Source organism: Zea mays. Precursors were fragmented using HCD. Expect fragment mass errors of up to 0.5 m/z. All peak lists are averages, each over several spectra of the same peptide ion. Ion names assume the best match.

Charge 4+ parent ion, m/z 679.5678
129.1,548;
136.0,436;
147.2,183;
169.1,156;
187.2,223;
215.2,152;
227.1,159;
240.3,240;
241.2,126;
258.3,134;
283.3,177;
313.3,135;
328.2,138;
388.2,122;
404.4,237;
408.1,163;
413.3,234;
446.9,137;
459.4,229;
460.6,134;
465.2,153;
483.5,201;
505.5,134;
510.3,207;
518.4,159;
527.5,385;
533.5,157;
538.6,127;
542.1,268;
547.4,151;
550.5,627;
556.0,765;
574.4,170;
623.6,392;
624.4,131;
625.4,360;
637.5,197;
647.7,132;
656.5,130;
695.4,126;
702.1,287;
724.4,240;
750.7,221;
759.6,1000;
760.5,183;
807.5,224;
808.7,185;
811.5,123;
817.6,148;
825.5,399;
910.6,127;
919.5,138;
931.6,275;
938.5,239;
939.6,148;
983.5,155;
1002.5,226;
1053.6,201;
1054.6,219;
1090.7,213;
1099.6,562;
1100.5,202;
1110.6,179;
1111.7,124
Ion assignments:
m/z 147.2: y1 +K
m/z 388.2: y3 +LQ
m/z 459.4: y4 +A
m/z 574.4: y5 +D
m/z 817.6: y7 +NE
m/z 931.6: y8 +N
m/z 1002.5: y9 +A
m/z 1099.6: y10 +P
m/z 550.5: y10^2+
m/z 187.2: b3^2+ +ERS
m/z 510.3: b4 +H
m/z 625.4: b5 +D
m/z 313.3: b5^2+
m/z 724.4: b6 +V
m/z 825.5: b7 +T
m/z 413.3: b7^2+
m/z 938.5: b8 +I
m/z 1053.6: b9 +D
m/z 527.5: b9^2+
m/z 1110.6: b10 +G
m/z 556.0: b10^2+
m/z 637.5: b11^2+ +Y
m/z 702.1: b12^2+ +E
m/z 759.6: b13^2+ +D
m/z 129.1: y1-H2O
m/z 258.3: a2
m/z 910.6: a8
m/z 136.0: Imm-Y
m/z 939.6: b8 iso1
m/z 1100.5: y10 iso1
m/z 1111.7: b10 iso1
Proposed peptide: ERSHDVTIDGYEDVPANNEDALQK
Probability: 99%
Other candidates: -
Modifications: none
Elemental formula: C113H175N33O45
Theoretical neutral mass: 2714.2420 Da
Cleavages seen: 19 of 23
Residues the ladder does not order: E1-S3, N18-E19, L22-Q23